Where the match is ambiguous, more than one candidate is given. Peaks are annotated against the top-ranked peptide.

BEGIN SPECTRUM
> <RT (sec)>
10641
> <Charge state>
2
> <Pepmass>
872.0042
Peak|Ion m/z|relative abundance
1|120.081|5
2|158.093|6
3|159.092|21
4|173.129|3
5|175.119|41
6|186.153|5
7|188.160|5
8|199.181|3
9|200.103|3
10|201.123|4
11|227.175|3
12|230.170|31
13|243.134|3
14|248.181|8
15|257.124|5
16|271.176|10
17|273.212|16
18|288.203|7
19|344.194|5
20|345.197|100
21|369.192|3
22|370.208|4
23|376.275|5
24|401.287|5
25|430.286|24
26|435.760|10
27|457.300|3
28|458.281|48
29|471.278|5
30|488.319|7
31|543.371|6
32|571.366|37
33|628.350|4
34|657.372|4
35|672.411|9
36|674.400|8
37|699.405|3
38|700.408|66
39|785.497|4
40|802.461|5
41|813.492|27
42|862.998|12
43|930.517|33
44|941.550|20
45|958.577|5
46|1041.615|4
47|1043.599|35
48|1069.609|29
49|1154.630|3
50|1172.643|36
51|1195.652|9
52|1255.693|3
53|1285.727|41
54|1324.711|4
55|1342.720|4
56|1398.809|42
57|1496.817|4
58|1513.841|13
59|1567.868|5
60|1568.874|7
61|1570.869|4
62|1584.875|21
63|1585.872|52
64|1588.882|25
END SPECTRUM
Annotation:
175.119 y1 +R
288.203 y2 +L
401.287 y3 +I
488.319 y4 +S
674.400 y5 +W
802.461 y6 +Q
930.517 y8 +GA
1043.599 y9 +I
1172.643 y10 +E
1285.727 y11 +L
1398.809 y12 +I
345.197 b1 +(tmt)-D
458.281 b2 +I
571.366 b3 +L
700.408 b4 +E
813.492 b5 +I
941.550 b7 +GA
1069.609 b8 +Q
1255.693 b9 +W
1342.720 b10 +S
158.093 y1-NH3
271.176 y2-NH3
657.372 y5-NH3
1154.630 y10-H2O
1324.711 b10-H2O
430.286 a2
543.371 a3
672.411 a4
785.497 a5
1041.615 a8
862.998 precursor-H2O²⁺
173.129 internal SI-CO
199.181 internal IL-CO
200.103 internal AQ
201.123 internal SI
227.175 internal IL
243.134 internal LE
257.124 internal GAQ
370.208 internal IGAQ
159.092 immonium W
230.170 tag ion
ID: (tmt)-DILEIGAQWSILR (0.99)
Modified residues: a TMT 6/10/11-plex tag on the N-terminus | Molecular formula: C77[13C]4H132N19[15N]O22 | Calculated mass: 1741.9930 Da | Bonds covered: 11 of 12 | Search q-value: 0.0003 | Source protein: 26S proteasome non-ATPase regulatory subunit 8 (PSMD8, P48556) | Position in protein: 146-158

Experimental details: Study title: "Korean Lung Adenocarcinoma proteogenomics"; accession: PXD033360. organism=Homo sapiens. Experimental condition: material: lung tissue; clinical group: never-smoker lung adenocarcinoma without EGFR or ALK alteration; extract: tryptic peptides, high-pH reversed-phase fraction, global proteome; fraction: 18. Proteolysis: trypsin. Mass spectrometer Q Exactive, fragmentation HCD.